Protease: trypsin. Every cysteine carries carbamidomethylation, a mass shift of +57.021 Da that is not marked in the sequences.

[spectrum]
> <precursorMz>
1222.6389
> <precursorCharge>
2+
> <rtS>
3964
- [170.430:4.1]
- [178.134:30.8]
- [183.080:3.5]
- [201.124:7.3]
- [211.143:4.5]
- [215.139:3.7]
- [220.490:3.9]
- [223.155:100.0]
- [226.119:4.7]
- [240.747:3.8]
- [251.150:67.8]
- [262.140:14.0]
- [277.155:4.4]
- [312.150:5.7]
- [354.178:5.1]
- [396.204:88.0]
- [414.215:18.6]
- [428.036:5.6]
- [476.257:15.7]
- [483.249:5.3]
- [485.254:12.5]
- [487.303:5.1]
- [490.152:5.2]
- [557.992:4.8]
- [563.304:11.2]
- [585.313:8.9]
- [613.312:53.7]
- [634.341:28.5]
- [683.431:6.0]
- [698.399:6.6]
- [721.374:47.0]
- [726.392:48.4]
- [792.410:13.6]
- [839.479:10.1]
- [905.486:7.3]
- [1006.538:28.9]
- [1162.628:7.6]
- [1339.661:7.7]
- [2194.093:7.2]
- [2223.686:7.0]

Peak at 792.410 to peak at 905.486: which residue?
Here the gap is 113.076, a match for leucine or isoleucine (L/I) with its residue mass of 113.084.

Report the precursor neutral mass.
In daltons, 2443.263, from (m/z − 1.00728) × 2.

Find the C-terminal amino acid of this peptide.
Lysine [K].

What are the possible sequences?
1) HIYAQIIDDVNGVTLASASTLDK 0.99

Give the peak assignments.
- 262.140: y2 +DK
- 563.304: y5 +STL
- 634.341: y6 +A
- 721.374: y7 +S
- 792.410: y8 +A
- 905.486: y9 +L
- 1006.538: y10 +T
- 1162.628: y12 +GV
- 2194.093: y21
- 251.150: b2 +HI
- 414.215: b3 +Y
- 485.254: b4 +A
- 613.312: b5 +Q
- 726.392: b6 +I
- 839.479: b7 +I
- 1339.661: b12
- 396.204: b3-H2O
- 223.155: a2
- 585.313: a5
- 698.399: a6
- 201.124: internal VT
- 215.139: internal TL
- 277.155: internal IY

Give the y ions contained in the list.
y2, y5, y6, y7, y8, y9, y10, y12 and y21.

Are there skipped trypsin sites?
It has none.

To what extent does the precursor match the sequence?
The computed m/z is 1222.6370; the error is therefore +1.5 ppm.